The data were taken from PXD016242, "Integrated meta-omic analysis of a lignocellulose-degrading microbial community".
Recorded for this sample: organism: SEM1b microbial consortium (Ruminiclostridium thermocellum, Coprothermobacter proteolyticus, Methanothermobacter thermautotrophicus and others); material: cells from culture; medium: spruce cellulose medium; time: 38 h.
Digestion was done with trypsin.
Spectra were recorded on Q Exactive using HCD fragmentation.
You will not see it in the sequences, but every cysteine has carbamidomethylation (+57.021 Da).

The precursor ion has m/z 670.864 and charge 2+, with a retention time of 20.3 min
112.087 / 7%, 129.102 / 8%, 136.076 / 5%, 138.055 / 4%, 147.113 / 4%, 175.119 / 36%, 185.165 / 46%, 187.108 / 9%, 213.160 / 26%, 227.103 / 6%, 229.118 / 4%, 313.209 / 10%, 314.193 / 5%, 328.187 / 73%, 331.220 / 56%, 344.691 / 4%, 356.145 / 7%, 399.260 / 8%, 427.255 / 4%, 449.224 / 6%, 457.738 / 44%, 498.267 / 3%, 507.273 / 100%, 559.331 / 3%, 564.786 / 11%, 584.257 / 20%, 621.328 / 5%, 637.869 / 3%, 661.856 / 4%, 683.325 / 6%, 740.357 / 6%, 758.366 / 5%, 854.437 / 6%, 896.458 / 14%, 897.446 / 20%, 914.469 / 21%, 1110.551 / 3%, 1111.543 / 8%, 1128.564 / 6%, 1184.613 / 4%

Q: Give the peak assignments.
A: 175.119 -> y(1)+, 331.220 -> y(2)+, 559.331 -> y(4)+, 344.691 -> y(5)++, 914.469 -> y(7)+, 457.738 -> y(7)++, 507.273 -> y(8)++, 1128.564 -> y(9)+, 564.786 -> y(9)++, 621.328 -> y(10)++, 213.160 -> b(2)+, 328.187 -> b(3)+, 427.255 -> b(4)+, 313.209 -> y(2)-H2O+, 314.193 -> y(2)-NH3+, 896.458 -> y(7)-H2O+, 897.446 -> y(7)-NH3+, 449.224 -> y(7)-NH3++, 498.267 -> y(8)-H2O++, 1110.551 -> y(9)-H2O+, 1111.543 -> y(9)-NH3+, 185.165 -> a(2)+, 399.260 -> a(4)+, 661.856 -> precursor-H2O++, 227.103 -> int PE, 229.118 -> int ID, 356.145 -> int PEE, 584.257 -> int PEEID, 740.357 -> int PEEIDR, 112.087 -> immonium R-NH3

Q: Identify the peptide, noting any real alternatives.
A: VIDVPEEIDRR
Confidence: confident
Other possibilities: none

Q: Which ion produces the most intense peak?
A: m/z 507.273 is labelled y(8)++, which refers to the last 8 residues (VPEEIDRR), charge 2+.